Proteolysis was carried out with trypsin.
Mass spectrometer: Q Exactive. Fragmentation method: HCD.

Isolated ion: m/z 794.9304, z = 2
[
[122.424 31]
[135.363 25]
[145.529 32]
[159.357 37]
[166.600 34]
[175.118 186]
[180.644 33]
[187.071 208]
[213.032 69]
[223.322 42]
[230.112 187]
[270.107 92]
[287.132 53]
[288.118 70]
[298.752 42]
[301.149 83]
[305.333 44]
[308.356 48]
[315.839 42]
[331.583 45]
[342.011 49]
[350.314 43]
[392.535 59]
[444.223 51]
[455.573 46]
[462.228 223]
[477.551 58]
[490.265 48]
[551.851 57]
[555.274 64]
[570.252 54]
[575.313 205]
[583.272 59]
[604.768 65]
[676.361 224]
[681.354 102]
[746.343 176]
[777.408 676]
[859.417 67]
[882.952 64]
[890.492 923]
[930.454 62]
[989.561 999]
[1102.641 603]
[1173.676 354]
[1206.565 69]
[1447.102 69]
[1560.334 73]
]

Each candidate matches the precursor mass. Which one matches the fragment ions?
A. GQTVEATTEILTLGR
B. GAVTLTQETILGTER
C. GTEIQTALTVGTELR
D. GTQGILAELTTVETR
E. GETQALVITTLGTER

E
Number of matched b and y ions: 2 for A, 4 for B, 3 for C, 2 for D and 11 for E.

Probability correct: 99%
Peak assignments: 989.56 is y9; 890.49 is y8; 777.41 is y7; 1102.64 is y10; 1173.68 is y11; 676.36 is y6; 462.23 is y4; 187.07 is b2; 575.31 is y5; 230.11 is TQ internal; 175.12 is y1; 681.35 is b7-18; 270.11 is b3-18; 301.15 is TQA internal; 288.12 is b3; 583.27 is b6-17; 287.13 is y2-17; 444.22 is y4-18